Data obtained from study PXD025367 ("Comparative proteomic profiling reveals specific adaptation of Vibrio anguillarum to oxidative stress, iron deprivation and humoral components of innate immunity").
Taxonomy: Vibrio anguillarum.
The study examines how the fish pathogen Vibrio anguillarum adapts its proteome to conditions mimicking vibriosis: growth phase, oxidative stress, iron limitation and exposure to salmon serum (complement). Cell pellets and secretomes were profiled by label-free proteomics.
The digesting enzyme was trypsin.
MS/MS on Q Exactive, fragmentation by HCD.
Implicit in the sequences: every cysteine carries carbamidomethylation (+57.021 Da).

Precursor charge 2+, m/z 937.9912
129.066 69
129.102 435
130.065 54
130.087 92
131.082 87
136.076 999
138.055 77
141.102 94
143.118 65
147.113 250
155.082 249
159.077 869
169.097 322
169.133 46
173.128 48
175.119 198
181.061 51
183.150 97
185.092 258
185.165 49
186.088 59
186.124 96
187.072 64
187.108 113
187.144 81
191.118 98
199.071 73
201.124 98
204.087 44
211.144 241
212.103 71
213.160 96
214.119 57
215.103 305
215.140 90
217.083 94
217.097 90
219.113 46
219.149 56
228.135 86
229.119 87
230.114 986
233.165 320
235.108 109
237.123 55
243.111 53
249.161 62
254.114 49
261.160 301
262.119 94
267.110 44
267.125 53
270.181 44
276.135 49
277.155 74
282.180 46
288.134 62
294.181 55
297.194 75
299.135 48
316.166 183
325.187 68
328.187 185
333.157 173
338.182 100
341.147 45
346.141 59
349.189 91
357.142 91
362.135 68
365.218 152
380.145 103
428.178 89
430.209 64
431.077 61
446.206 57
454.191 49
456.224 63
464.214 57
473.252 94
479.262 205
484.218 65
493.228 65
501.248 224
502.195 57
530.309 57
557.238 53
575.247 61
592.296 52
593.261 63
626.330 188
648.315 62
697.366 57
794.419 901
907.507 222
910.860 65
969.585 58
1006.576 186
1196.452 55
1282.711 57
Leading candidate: TGAFSEYLVIPAFNAFK (high, 99%)
Modifications: none
Chemical formula: C91H131N19O24
Theoretical neutral mass: 1873.9614 Da
Explained intensity: 64%
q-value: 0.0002
Protein match: L-threonine 3-dehydrogenase (tdh, A0A221WXK5)
Protein positions: 120-136
Neutral mass: 1873.968 Da
Assignments: 147.113 -> y1, 294.181 -> y2, 365.218 -> y3, 479.262 -> y4, 626.330 -> y5, 697.366 -> y6, 794.419 -> y7, 907.507 -> y8, 1006.576 -> y9, 1282.711 -> y11, 159.077 -> b2, 230.114 -> b3, 464.214 -> b5, 593.261 -> b6, 129.102 -> y1-H2O, 130.087 -> y1-NH3, 277.155 -> y2-NH3, 212.103 -> b3-H2O, 446.206 -> b5-H2O, 575.247 -> b6-H2O, 131.082 -> a2, 129.066 -> int GA, 141.102 -> int PA-CO, 169.097 -> int PA, 183.150 -> int IP-CO, 185.165 -> int LV-CO, 186.088 -> int NA, 191.118 -> int AF-CO, 199.071 -> int SE-H2O, 211.144 -> int IP, 213.160 -> int LV, 217.083 -> int SE, 217.097 -> int FS-H2O, 219.113 -> int AF, 235.108 -> int FS, 262.119 -> int FN, 276.135 -> int GAF, 282.180 -> int IPA, 316.166 -> int PAF, 333.157 -> int AFN, 362.135 -> int SEY-H2O, 380.145 -> int SEY, 430.209 -> int PAFN, 493.228 -> int SEYL, 501.248 -> int PAFNA, 648.315 -> int PAFNAF, 136.076 -> Imm-Y